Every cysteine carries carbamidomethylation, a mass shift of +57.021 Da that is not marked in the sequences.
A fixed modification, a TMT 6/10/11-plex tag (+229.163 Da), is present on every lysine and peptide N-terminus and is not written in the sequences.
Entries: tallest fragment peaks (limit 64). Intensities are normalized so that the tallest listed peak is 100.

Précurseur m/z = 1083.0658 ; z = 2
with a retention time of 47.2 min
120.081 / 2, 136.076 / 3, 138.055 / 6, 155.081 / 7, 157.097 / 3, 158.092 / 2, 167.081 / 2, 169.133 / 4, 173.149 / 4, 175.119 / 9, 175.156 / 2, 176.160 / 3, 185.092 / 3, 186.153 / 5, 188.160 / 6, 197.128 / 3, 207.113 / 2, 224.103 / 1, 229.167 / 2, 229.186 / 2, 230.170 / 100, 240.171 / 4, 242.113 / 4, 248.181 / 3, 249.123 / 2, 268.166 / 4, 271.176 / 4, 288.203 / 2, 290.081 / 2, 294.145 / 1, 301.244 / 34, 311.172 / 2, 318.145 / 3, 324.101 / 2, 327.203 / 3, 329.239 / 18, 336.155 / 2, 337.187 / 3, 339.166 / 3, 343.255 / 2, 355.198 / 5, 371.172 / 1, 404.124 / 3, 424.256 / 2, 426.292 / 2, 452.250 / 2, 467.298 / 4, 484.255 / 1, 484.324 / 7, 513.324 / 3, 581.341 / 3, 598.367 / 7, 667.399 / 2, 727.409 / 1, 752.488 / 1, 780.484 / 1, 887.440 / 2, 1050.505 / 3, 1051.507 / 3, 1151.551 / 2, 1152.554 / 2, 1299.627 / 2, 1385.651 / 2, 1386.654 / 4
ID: VPSPGISFTYCENPVLR
Assignment confidence: almost certain, 99%
Modifications: only the fixed ones
Theoretical neutral mass: 2164.1190 Da
Mass error: -0.9 ppm
Matched intensity: 75%
Bond coverage: 13 of 16
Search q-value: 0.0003
Protein's organism: Rattus norvegicus
Observed mass: 2164.117 Da
Fragment ions:
Imm-F 120.081
Imm-Y 136.076
y1-NH3 158.092
y1 175.119
internal-SPG-H2O 224.103
cleaved tag 230.170
internal-SPG 242.113
internal-PGI 268.166
y2-NH3 271.176
y2 288.203
a1 301.244
internal-NPV 311.172
internal-SFT-H2O 318.145
b1 329.239
internal-SFT 336.155
internal-PSPG 339.166
internal-SPGI 355.198
internal-CEN 404.124
internal-NPVL 424.256
b2 426.292
internal-PSPGI 452.250
y4-NH3 467.298
y4 484.324
b3 513.324
y5-NH3 581.341
y5 598.367
b5 667.399
y6 727.409
a6 752.488
b6 780.484
y7 887.440
y8 1050.505
y8 isotope 1051.507
y9 1151.551
y9 isotope 1152.554
y11 1385.651

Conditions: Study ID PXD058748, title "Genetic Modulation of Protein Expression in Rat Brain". The sample was taken from Rattus norvegicus. The peptides result from digestion with trypsin. The fragmentation method was HCD, and the measurements were made on Orbitrap Fusion.